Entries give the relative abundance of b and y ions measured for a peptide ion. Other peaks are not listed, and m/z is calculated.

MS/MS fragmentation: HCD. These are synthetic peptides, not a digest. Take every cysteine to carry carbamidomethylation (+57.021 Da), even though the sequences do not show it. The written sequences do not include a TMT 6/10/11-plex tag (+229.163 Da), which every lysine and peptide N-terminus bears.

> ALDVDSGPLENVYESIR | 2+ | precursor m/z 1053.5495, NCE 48
175.119	529	y1
288.203	90	y2
301.207	829	b1
375.235	230	y3
414.291	260	b2
504.278	50	y4
529.318	999	b3
628.387	160	b4
667.341	70	y5
743.414	270	b5
766.409	30	y6
830.446	90	b6
880.452	70	y7
887.467	330	b7
1009.495	20	y8
1122.579	10	y9
1219.632	20	y10
1226.647	20	b10
1363.685	40	y12

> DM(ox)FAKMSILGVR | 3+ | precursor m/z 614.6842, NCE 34
175.119	999	y1
345.197	333	b1
444.293	133	y4
534.302	200	b5(2+)
557.377	200	y5
566.857	200	y8(2+)
599.822	200	b6(2+)
602.376	200	y9(2+)
643.338	200	b7(2+)
644.409	133	y6
675.910	333	y10(2+)
699.880	333	b8(2+)
749.428	200	y11(2+)
756.422	200	b9(2+)
775.449	266	y7
784.933	466	b10(2+)
834.467	266	b11(2+)

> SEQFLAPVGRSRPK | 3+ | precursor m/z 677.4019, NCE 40
317.202	400	b1
376.276	460	y1
436.785	50	y5(2+)
446.245	450	b2
473.328	929	y2
563.356	230	y8(2+)
574.303	819	b3
598.875	210	y9(2+)
629.430	60	y3
655.417	140	y10(2+)
657.872	120	b10(2+)
701.388	90	b11(2+)
716.462	190	y4
721.372	999	b4
728.951	140	y11(2+)
779.439	140	b12(2+)
792.980	210	y12(2+)
827.965	80	b13(2+)
834.456	669	b5
857.502	180	y13(2+)
905.493	679	b6
1101.614	60	b8
1125.705	190	y8

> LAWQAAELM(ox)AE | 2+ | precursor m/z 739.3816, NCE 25
219.098	333	y2
366.133	888	y3
479.217	333	y4
600.371	111	b3
728.429	444	b4
799.466	444	b5
870.503	555	b6
999.546	999	b7
1112.630	555	b8
1259.666	111	b9

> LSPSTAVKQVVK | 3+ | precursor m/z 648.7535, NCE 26
343.254	599	b1
376.276	400	y1
430.286	400	b2
475.344	400	y2
530.368	200	y5(2+)
621.895	400	b8(2+)
685.924	400	b9(2+)
702.471	200	y4
735.458	599	b10(2+)
757.987	799	y10(2+)
784.992	599	b11(2+)
801.503	999	y11(2+)

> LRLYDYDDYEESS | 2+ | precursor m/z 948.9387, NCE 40
106.050	80	y1
193.082	100	y2
343.254	60	b1
499.355	60	b2
527.300	40	b6(2+)
584.814	390	b7(2+)
612.439	10	b3
642.327	999	b8(2+)
723.859	70	b9(2+)
775.503	30	b4
788.380	50	b10(2+)
852.901	10	b11(2+)
890.530	190	b5
1053.593	10	b6
1168.620	70	b7
1283.647	170	b8